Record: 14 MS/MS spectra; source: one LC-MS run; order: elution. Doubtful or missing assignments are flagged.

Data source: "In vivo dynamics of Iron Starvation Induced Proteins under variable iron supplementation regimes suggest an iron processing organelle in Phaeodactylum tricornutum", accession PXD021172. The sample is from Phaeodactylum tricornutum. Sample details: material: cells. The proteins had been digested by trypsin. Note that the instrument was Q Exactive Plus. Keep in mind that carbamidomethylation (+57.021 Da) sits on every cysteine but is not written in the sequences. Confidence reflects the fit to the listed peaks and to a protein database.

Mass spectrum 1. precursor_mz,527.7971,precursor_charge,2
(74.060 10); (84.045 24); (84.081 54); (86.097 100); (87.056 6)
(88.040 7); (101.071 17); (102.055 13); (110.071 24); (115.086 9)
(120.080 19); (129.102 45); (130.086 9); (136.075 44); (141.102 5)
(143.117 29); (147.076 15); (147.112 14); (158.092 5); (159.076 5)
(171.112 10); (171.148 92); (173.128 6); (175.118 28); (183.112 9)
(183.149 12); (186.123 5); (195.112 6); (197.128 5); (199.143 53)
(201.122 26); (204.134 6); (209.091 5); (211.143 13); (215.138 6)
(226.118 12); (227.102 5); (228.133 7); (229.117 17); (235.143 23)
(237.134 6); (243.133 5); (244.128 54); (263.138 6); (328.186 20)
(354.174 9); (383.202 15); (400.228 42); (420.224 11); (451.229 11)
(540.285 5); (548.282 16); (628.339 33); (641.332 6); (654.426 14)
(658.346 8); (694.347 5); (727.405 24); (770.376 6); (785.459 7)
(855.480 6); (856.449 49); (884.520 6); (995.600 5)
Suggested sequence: VVEVVEPQR, 99%
Chemical formula: C46H79N13O15 | Matched intensity: 36%
Peak identities: 171.15 a2; 199.14 b2; 856.45 y7; 400.23 y3; 628.34 y5; 175.12 y1; 84.05 imm. E-H2O; 727.41 y6; 328.19 b3; 101.07 imm. Q; 383.20 y3-NH3; 102.06 imm. E; 158.09 y1-NH3

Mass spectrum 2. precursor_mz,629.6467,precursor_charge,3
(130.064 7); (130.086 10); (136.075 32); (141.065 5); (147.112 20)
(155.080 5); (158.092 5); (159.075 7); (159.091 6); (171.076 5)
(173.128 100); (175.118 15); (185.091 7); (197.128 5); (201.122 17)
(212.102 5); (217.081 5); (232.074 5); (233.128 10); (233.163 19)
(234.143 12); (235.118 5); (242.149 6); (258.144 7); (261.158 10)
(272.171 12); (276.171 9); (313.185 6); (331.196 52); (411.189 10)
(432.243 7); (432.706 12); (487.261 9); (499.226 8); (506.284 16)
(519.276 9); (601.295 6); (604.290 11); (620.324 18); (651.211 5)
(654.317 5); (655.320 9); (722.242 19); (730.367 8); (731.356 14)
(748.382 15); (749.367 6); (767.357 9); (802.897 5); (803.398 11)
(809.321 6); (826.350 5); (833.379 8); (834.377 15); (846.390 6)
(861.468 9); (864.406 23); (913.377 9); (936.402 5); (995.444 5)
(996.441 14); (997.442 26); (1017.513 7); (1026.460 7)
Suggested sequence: SIQGM[Oxidation]HDQLLQTSTPSK, 99%
Chemical formula: C78H131N23O29S | Matched intensity: 43%
Peak identities: 173.13 a2; 331.20 y3; 147.11 y1; 620.32 y6; 201.12 b2; 748.38 y7; 731.36 y7-NH3; 234.14 y2; 130.09 y1-NH3; 519.28 y5; 861.47 y8; 913.38 b8; 730.37 y7-H2O; 185.09 int(PS); 1026.46 b9; 432.24 y4; 242.15 int(IQ); 313.19 y3-H2O

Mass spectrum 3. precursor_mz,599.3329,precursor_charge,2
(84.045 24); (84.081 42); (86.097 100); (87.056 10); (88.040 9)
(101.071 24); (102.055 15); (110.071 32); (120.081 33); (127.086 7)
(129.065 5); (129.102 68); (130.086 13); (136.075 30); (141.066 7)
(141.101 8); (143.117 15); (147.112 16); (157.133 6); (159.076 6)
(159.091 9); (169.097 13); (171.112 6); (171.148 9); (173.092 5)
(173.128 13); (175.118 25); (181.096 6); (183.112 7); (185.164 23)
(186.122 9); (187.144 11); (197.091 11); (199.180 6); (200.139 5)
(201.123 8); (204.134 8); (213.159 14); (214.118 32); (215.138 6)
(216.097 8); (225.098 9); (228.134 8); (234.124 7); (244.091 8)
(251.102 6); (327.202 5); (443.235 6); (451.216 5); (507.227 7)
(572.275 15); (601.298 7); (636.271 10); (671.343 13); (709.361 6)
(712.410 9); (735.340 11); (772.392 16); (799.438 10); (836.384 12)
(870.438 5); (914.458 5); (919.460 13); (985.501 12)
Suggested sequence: VLADSPAIQQR, 99%
Chemical formula: C51H88N16O17 | Matched intensity: 28%
Peak identities: 86.10 imm. L/I; 175.12 y1; 101.07 imm. Q; 84.05 imm. Q-NH3; 185.16 a2; 213.16 b2; 985.50 y9; 799.44 y7; 712.41 y6; 88.04 imm. D; 914.46 y8

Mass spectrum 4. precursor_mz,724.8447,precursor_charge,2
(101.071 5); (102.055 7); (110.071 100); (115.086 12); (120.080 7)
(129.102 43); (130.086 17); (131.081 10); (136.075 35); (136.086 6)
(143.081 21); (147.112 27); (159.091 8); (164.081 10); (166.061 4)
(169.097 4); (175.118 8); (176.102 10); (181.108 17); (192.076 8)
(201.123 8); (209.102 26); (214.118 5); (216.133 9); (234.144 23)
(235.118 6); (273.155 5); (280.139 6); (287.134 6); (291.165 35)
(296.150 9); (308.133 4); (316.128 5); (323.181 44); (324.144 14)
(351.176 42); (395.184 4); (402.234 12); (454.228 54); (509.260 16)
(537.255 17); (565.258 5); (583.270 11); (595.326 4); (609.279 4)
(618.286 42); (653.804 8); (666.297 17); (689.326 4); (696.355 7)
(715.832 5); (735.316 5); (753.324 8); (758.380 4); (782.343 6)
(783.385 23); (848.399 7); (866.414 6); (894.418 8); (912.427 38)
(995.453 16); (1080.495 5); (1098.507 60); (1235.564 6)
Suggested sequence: AAAHWESLEYGSK, 99%
Chemical formula: C65H93N17O21 | Matched intensity: 89%
Peak identities: 110.07 imm. H; 1098.51 y9; 454.23 y4; 323.18 a4; 129.10 y1-H2O; 351.18 b4; 618.29 y10 2+; 912.43 y8; 291.17 y3; 136.08 imm. Y; 147.11 y1; 209.10 int(AH); 234.14 y2; 783.39 y7; 143.08 b2; 537.26 b5; 130.09 y1-NH3; 666.30 b6; 181.11 int(AH-CO); 995.45 b9; 509.26 a5; 324.14 int(HW); 115.09 a2; 583.27 y5; 216.13 y2-H2O; 296.15 int(HW-CO); 653.80 y11 2+; 894.42 y8-H2O; 753.32 b7; 159.09 imm. W; 201.12 int(SL); 848.40 b8-H2O; 102.06 imm. E; 696.36 y6; 1235.56 y10; 866.41 b8; 280.14 int(AAH); 1080.50 y9-H2O; 316.13 int(WE); 214.12 b3; 735.32 b7-H2O; 273.16 y3-H2O; 565.26 y5-H2O; 715.83 p-H2O 2+; 609.28 y10-H2O 2+; 689.33 y12 2+; 395.18 int(AHW)

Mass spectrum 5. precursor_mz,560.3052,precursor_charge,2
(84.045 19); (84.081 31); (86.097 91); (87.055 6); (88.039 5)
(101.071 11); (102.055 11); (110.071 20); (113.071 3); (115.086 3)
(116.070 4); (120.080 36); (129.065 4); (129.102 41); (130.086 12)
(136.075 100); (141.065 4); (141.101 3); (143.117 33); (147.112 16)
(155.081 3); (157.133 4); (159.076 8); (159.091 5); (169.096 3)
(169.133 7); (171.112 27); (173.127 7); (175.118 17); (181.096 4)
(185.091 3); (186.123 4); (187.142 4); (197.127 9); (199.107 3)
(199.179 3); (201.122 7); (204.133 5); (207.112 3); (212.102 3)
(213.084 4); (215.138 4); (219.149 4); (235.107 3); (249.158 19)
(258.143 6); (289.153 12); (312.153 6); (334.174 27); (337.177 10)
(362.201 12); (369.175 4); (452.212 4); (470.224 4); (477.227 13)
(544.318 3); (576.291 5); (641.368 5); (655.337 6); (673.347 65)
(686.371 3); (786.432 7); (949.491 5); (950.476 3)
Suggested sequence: VAYIPVDGTGK, 99%
Chemical formula: C51H82N12O16 | Matched intensity: 69%
Peak identities: 136.08 imm. Y; 86.10 imm. L/I; 673.35 y7; 129.10 y1-H2O; 143.12 a2; 84.08 imm. K-NH3; 334.17 b3; 171.11 b2; 147.11 y1; 477.23 y5; 130.09 y1-NH3; 362.20 y4; 337.18 y7 2+; 197.13 int(PV); 159.08 int(GT); 786.43 y8; 169.13 int(PV-CO); 312.15 int(PVD); 655.34 y7-H2O; 204.13 y2; 88.04 imm. D; 576.29 y6; 949.49 y9; 470.22 int(PVDGT); 186.12 y2-H2O; 369.18 int(PVDG); 141.07 int(GT-H2O); 207.11 int(AY-CO); 235.11 int(AY)

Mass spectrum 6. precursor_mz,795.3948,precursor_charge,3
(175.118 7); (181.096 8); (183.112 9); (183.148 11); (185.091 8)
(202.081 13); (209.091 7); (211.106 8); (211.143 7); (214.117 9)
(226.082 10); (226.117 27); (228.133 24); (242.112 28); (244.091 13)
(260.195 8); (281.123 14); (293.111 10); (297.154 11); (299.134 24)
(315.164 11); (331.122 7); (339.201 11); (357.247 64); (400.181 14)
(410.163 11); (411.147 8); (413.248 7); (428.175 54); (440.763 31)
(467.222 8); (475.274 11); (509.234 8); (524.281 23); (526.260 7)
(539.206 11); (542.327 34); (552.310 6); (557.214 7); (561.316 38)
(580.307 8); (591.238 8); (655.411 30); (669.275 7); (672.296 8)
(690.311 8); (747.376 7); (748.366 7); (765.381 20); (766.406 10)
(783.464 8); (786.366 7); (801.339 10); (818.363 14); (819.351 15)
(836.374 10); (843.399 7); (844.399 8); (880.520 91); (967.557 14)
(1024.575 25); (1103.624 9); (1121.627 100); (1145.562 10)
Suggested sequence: LNSAGTYEPSNEPGSPQLGQPLK, 99%
Chemical formula: C103H162N28O37 | Matched intensity: 80%
Peak identities: 1121.63 y11; 880.52 y8; 357.25 y3; 428.18 int(EPSN); 561.32 y11 2+; 542.33 y5; 440.76 y8 2+; 655.41 y6; 242.11 int(PGS); 226.12 int(PQ); 1024.58 y10; 299.13 int(PSN); 228.13 b2; 524.28 int(PQLGQ); 819.35 b8-NH3; 281.12 int(PSN-H2O); 967.56 y9; 818.36 b8-H2O; 244.09 int(NE); 202.08 int(NS); 183.15 int(PL-CO); 297.15 b3-H2O; 315.16 b3; 339.20 int(PQL); 475.27 y9-H2O 2+; 836.37 b8; 293.11 int(YE); 226.08 int(NE-H2O); 1103.62 y11-H2O; 690.31 b7-NH3; 467.22 int(PGSPQ); 185.09 int(PS); 260.20 y2; 211.11 b2-NH3; 580.31 int(PGSPQL); 783.46 y7; 211.14 int(PL); 526.26 b6-H2O; 331.12 int(SNE); 552.31 y11-H2O 2+

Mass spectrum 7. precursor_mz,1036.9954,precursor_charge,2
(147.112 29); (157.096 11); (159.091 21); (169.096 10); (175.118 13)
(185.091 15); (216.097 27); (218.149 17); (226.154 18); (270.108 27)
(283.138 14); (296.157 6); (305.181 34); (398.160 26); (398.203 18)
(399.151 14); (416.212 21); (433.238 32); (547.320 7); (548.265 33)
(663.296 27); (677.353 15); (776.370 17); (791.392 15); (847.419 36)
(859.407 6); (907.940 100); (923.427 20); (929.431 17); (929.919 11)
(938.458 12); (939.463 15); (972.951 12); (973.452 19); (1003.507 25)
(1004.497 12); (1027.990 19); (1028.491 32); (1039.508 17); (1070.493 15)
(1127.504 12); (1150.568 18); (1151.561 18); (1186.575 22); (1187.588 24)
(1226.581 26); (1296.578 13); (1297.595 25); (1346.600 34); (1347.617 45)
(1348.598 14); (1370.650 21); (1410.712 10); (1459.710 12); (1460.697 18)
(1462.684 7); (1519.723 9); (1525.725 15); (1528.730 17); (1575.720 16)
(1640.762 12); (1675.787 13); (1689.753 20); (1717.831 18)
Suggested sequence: KPGDFGTGYFGVALDDQSAK, 99%
Chemical formula: C93H137N23O31 | Matched intensity: 50%
Peak identities: 847.42 y8; 305.18 y3; 548.27 y5; 1028.49 p-NH3 2+; 433.24 y4; 147.11 y1; 663.30 y6; 270.11 int(PGD); 1226.58 b12; 1003.51 y10; 1297.60 b13; 1370.65 y13; 416.21 y4-NH3; 923.43 b9; 973.45 y19 2+ isotope; 1027.99 p-H2O 2+; 226.15 b2; 398.20 b4; 1150.57 y11; 218.15 y2; 776.37 y7; 1528.73 y15; 1525.73 b15; 1070.49 b10; 1675.79 y16; 972.95 y19 2+; 1640.76 b16; 1127.50 b11; 157.10 int(GV); 1410.71 b14
Likely co-fragmented peptide: TNPANDICFTFNGTTSGVR, charge 2, m/z 1036.48; its peaks: 175.12 y1; 216.10 b2; 677.35 y7; 791.39 y8; 1039.51 y10; 1186.58 y11

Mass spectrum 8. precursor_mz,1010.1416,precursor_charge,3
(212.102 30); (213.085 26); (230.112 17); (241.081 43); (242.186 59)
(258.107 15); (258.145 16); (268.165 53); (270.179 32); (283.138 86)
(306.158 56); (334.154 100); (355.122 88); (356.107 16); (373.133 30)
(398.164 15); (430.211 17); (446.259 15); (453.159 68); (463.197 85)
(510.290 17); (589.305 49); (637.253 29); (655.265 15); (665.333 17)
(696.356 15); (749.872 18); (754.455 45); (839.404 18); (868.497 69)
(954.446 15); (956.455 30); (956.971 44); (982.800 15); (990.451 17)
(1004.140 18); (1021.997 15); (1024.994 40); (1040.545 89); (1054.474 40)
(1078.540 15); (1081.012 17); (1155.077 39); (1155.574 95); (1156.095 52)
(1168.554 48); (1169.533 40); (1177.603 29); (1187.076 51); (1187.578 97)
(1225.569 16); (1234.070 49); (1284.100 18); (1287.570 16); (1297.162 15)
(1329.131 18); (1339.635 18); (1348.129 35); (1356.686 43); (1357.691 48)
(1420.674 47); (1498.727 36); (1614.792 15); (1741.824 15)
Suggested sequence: FWEVMSAEHGIAGDGTYHGDNPLQLQR, 90%
Chemical formula: C133H194N38O42S | Matched intensity: 35%
Peak identities: 334.15 b2; 1040.55 y9; 463.20 b3; 868.50 y7; 306.16 a2; 589.31 y10 2+; 1234.07 y23 2+; 1168.55 y22 2+; 754.46 y6; 1024.99 y19 2+; 1498.73 y13; 1348.13 y25 2+; 1177.60 y10; 749.87 y13 2+; 1004.14 p-H2O 3+; 1081.01 y20-NH3 2+; 1225.57 y23-NH3 2+; 1287.57 b11; 1741.82 y16

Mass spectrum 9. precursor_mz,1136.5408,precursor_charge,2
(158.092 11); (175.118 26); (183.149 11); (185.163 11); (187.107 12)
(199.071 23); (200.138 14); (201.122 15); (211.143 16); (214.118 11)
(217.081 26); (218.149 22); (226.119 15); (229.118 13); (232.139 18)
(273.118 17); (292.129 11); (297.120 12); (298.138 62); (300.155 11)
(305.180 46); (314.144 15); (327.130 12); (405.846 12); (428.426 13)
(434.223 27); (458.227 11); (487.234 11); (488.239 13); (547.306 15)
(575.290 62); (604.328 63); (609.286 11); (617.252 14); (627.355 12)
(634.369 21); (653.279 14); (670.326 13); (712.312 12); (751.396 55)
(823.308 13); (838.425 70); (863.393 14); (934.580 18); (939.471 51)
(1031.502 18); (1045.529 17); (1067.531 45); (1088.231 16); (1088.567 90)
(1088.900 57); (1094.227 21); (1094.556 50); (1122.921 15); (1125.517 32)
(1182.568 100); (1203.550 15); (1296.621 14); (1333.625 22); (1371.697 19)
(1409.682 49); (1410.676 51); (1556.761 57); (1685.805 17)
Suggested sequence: DTVSGQQFNIDQTSFGLESAK, 99%
Chemical formula: C97H150N26O37 | Matched intensity: 53%
Peak identities: 1182.57 y11; 838.43 y8; 604.33 y6; 298.14 b3-H2O; 1556.76 y14; 751.40 y7; 939.47 y9; 1410.68 y13 isotope; 1409.68 y13; 305.18 y3; 1067.53 y10; 434.22 y4; 217.08 b2; 199.07 b2-H2O; 218.15 y2; 273.12 int(SGQ); 314.14 int(GQQ); 201.12 y2-NH3; 547.31 y5; 200.14 y2-H2O; 863.39 b8; 229.12 int(ID); 187.11 int(VS); 300.16 int(GLE); 292.13 int(SFG)

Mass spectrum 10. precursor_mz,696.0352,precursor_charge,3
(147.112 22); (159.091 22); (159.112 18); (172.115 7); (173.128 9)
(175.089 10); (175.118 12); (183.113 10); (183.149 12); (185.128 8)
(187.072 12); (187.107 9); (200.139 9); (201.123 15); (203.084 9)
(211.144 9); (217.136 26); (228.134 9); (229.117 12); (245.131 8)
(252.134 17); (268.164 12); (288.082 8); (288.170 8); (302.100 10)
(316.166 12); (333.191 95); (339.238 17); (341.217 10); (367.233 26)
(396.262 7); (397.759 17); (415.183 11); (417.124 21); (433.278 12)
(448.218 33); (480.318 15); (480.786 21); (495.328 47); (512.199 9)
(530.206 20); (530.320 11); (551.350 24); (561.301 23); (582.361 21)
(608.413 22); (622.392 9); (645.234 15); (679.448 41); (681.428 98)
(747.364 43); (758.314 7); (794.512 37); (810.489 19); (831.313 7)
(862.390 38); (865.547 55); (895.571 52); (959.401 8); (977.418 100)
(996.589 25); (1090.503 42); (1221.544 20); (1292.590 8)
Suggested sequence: SVKPLGVLAMIDDGELDWK, 99%
Chemical formula: C94H152N22O29S | Matched intensity: 74%
Peak identities: 977.42 y8; 681.43 b7; 333.19 y2; 865.55 b9; 747.36 y6; 1090.50 y9; 862.39 y7; 794.51 b8; 448.22 y3; 367.23 int(PLGV); 217.14 int(MI-CO); 996.59 b10; 551.35 int(PLGVLA); 561.30 y4; 159.09 imm. W; 147.11 y1; 417.12 int(DDGE); 582.36 b6; 1221.54 y10; 159.11 a2; 397.76 b8 2+; 339.24 int(KPL); 480.32 int(PLGVL); 201.12 int(ID-CO); 183.15 int(PL-CO); 316.17 y2-NH3; 187.07 int(GE); 433.28 b9 2+; 268.16 int(PLG); 229.12 int(ID); 415.18 int(DGEL); 175.09 int(AM-CO); 341.22 b7 2+; 302.10 int(DGE); 187.11 b2; 211.14 int(PL); 203.08 int(AM); 185.13 int(LA); 1292.59 y11; 959.40 y8-H2O; 245.13 int(MI); 288.08 int(DDG); 396.26 int(KPLG)

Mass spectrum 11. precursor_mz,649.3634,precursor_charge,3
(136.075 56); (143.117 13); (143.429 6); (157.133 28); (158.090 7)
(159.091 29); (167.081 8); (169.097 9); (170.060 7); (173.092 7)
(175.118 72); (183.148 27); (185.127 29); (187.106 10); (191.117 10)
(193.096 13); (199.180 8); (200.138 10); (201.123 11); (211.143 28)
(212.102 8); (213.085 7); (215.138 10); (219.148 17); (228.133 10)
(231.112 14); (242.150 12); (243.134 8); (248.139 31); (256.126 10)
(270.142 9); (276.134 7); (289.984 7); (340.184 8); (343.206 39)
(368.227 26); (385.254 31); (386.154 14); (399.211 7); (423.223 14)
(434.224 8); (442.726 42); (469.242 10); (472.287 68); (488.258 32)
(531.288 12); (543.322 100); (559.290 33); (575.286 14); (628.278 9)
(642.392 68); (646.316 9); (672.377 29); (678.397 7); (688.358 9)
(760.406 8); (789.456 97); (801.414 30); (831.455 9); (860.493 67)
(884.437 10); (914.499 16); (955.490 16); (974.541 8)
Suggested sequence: QFPLETVSALAFVASPLR, 90%
Chemical formula: C91H144N22O25 | Matched intensity: 58%
Peak identities: 543.32 y5; 789.46 y7; 175.12 y1; 642.39 y6; 472.29 y4; 860.49 y8; 385.25 y3; 248.14 a2; 185.13 int(AL); 211.14 int(PL); 157.13 int(AL-CO); 183.15 int(PL-CO); 368.23 y3-NH3; 955.49 b9-H2O; 201.12 int(TV); 256.13 int(ASP); 215.14 int(LE-CO); 187.11 int(VS); 469.24 b4-NH3; 884.44 b8-H2O; 228.13 y4-NH3 2+; 169.10 int(VS-H2O); 340.18 int(PLE); 243.13 int(LE); 276.13 b2; 158.09 y1-NH3

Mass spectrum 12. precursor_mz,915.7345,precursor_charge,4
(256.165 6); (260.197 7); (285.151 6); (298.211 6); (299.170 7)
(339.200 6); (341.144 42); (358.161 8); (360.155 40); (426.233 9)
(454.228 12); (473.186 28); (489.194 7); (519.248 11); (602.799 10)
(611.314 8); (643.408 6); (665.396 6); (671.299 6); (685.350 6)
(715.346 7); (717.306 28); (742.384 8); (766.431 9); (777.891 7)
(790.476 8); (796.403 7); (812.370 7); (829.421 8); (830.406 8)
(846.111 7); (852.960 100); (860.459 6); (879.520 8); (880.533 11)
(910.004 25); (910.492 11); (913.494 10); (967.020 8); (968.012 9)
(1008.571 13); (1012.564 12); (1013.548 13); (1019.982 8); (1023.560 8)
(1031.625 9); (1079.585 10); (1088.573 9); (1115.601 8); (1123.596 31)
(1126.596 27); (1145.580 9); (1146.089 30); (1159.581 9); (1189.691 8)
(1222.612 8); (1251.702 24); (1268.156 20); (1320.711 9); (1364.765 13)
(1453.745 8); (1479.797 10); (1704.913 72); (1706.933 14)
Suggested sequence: LAISDEKGVVNPFDELDIPQDLKDELTTYILR, 99%
Chemical formula: C164H263N39O55 | Matched intensity: 59%
Peak identities: 852.96 y14 2+; 1704.91 y14; 341.14 int(PQD); 360.16 int(PFD); 1123.60 y9; 473.19 int(DELD); 717.31 int(PFDELD); 1126.60 b11; 1251.70 y10; 1364.77 y11; 1008.57 y8; 1012.56 b10; 454.23 int(DIPQ); 1479.80 y12; 913.49 b9; 1145.58 y19 2+; 967.02 y16 2+; 358.16 int(DEL); 1023.56 y17 2+; 879.52 y7; 489.19 int(PFDE); 339.20 int(IPQ); 298.21 b3; 665.40 y5; 256.17 int(GVV)

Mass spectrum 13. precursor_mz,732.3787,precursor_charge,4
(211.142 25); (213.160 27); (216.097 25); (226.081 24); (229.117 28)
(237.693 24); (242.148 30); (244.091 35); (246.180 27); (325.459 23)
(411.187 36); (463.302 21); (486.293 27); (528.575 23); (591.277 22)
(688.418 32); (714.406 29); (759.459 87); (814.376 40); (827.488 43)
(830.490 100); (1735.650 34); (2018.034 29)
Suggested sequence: NEEADAVAAAEEVAKEVVEAAAATEVIVK, 60%
Peak identities: 830.49 y8; 759.46 y7; 814.38 b16 2+; 244.09 b2; 688.42 y6; 242.15 int(AVA); 229.12 int(EV); 246.18 y2; 213.16 int(VI); 216.10 a2; 226.08 b2-H2O

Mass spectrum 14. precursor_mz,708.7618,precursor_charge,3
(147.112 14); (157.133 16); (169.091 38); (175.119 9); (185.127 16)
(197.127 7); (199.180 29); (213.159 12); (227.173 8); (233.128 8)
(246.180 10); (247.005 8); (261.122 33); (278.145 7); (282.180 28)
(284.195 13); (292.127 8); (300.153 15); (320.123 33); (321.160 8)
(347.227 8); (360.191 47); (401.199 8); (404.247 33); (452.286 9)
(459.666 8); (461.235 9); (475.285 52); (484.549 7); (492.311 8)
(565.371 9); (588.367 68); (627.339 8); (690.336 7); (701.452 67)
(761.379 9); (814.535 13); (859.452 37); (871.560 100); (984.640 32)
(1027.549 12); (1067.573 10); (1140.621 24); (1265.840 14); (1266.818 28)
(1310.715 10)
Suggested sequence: LADTPYVVPALLGILLAGTVK, 99%
Chemical formula: C101H170N22O27 | Matched intensity: 76%
Peak identities: 871.56 y9; 588.37 y6; 701.45 y7; 475.29 y5; 360.19 int(PYV); 859.45 b8; 261.12 int(PY); 404.25 y4; 984.64 y10; 199.18 int(LL-CO); 282.18 int(PAL); 1140.62 b11; 185.13 b2; 157.13 a2; 300.15 b3; 147.11 y1; 814.54 y8; 284.20 int(LLG); 1027.55 b10; 246.18 y2; 565.37 int(PALLGI); 461.24 int(TPYV); 452.29 int(PALLG); 227.17 int(LL); 233.13 int(PY-CO); 401.20 b4; 347.23 y3; 197.13 int(VP)